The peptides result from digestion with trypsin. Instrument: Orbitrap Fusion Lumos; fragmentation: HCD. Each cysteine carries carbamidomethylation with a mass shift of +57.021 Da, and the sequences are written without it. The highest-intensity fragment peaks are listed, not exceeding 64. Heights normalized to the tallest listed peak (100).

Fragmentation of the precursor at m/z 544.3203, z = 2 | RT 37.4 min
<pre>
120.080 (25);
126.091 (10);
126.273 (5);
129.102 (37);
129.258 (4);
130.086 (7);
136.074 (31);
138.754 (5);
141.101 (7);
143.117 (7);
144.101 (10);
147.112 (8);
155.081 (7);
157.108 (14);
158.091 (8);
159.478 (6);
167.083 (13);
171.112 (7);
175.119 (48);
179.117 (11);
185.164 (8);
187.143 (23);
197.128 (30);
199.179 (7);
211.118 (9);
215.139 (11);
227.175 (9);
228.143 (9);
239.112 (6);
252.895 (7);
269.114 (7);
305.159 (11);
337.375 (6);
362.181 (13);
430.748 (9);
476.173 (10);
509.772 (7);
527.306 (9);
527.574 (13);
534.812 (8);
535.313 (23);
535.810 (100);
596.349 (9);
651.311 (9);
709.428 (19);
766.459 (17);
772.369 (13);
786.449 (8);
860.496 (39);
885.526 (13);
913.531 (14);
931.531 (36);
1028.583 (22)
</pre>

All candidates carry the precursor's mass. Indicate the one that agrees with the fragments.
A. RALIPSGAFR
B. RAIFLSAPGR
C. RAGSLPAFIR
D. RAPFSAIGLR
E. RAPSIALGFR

E, which is RAPSIALGFR. Series b and y, matched ions: 7 for A, 6 for B, 6 for C, 6 for D and 9 for E.

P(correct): 99%
Assigned peaks:
- 175.119: y1
- 860.496: y8
- 430.748: y8 2+
- 931.531: y9
- 228.143: b2
- 596.349: b6
- 709.428: b7
- 766.459: b8
- 913.531: b9
- 157.108: y1-H2O
- 158.091: y1-NH3
- 305.159: y2-NH3
- 362.181: y3-NH3
- 211.118: b2-NH3
- 885.526: a9
- 535.313: prec-H2O 2+
- 535.810: prec-NH3 2+
- 143.117: LG-CO internal
- 171.112: LG internal
- 120.080: immonium F